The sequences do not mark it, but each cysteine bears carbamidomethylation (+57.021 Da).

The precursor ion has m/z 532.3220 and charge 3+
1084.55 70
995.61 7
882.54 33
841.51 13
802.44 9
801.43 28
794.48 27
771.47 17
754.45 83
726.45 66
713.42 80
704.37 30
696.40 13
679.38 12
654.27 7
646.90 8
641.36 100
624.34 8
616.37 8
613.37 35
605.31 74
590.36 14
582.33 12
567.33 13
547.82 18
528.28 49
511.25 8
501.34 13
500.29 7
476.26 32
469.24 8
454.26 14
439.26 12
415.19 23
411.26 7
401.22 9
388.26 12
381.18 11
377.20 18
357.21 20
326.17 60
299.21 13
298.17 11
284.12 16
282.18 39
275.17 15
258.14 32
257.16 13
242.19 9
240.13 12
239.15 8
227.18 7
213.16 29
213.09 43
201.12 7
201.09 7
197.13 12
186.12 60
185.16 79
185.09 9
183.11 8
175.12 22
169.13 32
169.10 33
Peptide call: REELLIKPDILQK (confidence 99%)
Chemical formula: C72H127N19O21 | Calculated mass: 1593.9454 Da | Bond coverage: 9 of 12 | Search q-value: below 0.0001 | Source protein: Transcription termination factor Rho (rho, Q1LLG2)
Marked peaks: [(257.16, "y(2)-H2O"), (258.14, "y(2)-NH3"), (275.17, "y(2)"), (326.17, "PDI internal"), (357.21, "y(6)++"), (388.26, "y(3)"), (415.19, "b(3)"), (439.26, "PDIL internal"), (454.26, "IKPD internal"), (500.29, "a(4)"), (501.34, "y(4)"), (511.25, "b(4)-NH3"), (528.28, "b(4)"), (547.82, "b(9)++"), (613.37, "a(5)"), (616.37, "y(5)"), (624.34, "b(5)-NH3"), (641.36, "b(5)"), (646.90, "y(11)-NH3++"), (696.40, "y(6)-NH3"), (713.42, "y(6)"), (726.45, "a(6)"), (754.45, "b(6)"), (841.51, "y(7)"), (882.54, "b(7)")]

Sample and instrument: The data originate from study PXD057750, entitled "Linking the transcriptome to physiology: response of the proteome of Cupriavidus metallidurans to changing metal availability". The sample was obtained from Cupriavidus metallidurans CH34. Peptides were produced with trypsin as the protease. Precursors were fragmented using HCD; instrument: Orbitrap Exploris 480.